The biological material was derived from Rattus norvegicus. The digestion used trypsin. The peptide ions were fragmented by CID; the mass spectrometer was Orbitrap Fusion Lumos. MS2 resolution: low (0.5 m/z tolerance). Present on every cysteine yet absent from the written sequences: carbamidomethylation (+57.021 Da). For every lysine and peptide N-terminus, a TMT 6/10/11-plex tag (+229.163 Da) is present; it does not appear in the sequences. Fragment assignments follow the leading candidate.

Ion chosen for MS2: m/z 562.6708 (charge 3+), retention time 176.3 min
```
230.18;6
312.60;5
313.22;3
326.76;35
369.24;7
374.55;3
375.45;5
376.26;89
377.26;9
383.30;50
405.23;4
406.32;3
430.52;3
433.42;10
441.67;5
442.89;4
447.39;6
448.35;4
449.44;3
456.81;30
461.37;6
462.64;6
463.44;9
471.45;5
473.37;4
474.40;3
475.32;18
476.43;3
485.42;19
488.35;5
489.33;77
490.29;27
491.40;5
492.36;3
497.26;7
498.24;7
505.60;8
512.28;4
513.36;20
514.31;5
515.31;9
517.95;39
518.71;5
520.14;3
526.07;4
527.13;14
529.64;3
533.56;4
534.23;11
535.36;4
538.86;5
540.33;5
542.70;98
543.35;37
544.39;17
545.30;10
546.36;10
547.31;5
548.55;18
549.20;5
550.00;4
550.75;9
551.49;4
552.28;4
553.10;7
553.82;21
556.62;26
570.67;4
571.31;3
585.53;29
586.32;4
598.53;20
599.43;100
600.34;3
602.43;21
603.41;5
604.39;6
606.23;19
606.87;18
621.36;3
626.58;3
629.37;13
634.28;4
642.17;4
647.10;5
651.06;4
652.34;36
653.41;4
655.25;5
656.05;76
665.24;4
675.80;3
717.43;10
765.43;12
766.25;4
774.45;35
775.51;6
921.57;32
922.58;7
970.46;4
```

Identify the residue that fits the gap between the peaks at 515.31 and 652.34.
Observed difference: 137.03. Matching residue: histidine (H). Residue mass: 137.06.

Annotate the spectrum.
- 376.26: y1 +K
- 489.33: y2 +L
- 602.43: y3 +I
- 717.43: y4 +D
- 774.45: y5 +G
- 921.57: y6 +F
- 517.95: y7(2+) +I
- 515.31: b3 +IGD
- 652.34: b4 +H
- 326.76: b4(2+)
- 765.43: b5 +I
- 383.30: b5(2+)
- 456.81: b6(2+) +F
- 485.42: b7(2+) +G
- 542.70: b8(2+) +D
- 599.43: b9(2+) +I
- 656.05: b10(2+) +L
- 497.26: b3-H2O
- 556.62: prec-H2O(3+)
- 377.26: y1 M+1
- 490.29: y2 M+1
- 603.41: y3 M+1
- 653.41: b4 M+1
- 766.25: b5 M+1
- 775.51: y5 M+1
- 922.58: y6 M+1

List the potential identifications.
1. IGDHIFGDILK	99%

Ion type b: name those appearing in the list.
b3, b4, b5, b6, b7, b8, b9 and b10.

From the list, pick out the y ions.
y1, y2, y3, y4, y5, y6 and y7.

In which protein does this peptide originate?
Cytosolic purine 5'-nucleotidase (Nt5c2, D3ZMY7), residues 349 to 359.